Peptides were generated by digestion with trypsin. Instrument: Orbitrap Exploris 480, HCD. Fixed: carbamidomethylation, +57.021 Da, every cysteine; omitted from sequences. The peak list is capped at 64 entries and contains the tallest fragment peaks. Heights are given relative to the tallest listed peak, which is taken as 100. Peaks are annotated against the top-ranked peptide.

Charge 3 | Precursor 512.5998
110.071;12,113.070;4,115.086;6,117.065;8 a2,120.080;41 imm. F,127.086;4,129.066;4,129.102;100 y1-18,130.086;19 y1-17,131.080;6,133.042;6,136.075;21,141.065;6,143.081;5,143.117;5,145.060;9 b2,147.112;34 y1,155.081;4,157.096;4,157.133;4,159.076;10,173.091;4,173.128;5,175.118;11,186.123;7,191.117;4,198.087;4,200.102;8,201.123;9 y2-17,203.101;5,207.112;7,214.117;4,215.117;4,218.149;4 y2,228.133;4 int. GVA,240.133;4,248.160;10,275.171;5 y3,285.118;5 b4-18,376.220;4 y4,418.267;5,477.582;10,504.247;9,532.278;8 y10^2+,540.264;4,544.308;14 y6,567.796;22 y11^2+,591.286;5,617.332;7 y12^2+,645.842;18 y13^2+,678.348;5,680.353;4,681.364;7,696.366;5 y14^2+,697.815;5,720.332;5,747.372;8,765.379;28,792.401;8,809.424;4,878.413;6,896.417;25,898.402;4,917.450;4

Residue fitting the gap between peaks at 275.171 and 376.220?
Delta = 101.049; match: threonine (T) (residue mass 101.048).

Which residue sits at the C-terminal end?
Lysine (K)

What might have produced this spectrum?
SGTGVAFTRDPATGAK
Estimated probability: 0.99
Not ruled out: n/a

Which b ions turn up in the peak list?
b2.